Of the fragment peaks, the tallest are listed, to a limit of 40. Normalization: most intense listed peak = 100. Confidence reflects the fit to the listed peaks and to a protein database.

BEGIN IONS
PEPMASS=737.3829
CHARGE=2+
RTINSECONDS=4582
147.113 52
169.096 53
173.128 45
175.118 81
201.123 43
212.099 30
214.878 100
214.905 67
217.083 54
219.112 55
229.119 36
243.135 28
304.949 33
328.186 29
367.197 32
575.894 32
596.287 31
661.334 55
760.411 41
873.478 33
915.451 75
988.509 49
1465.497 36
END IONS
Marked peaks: y1 147.113, a2 173.128, b2 201.123, internal-DIV 328.186, y6 661.334, y7 760.411, y8 873.478, y9 988.509
Proposed peptide: LSDGIDIVAGWAEK
Assignment confidence: 0.90
PTMs: none | Elemental formula: C66H104N16O22 | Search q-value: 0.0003 | Precursor neutral mass: 1472.751 Da

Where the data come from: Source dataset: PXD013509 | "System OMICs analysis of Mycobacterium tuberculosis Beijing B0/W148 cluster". The sample was obtained from Mycobacterium tuberculosis. Sample conditions: material: cells; medium: Middlebrook 7H9 with OADC; extract: whole-cell lysate, in-gel trypsin digest. Protease used: trypsin. The experiment used Q Exactive as its mass spectrometer.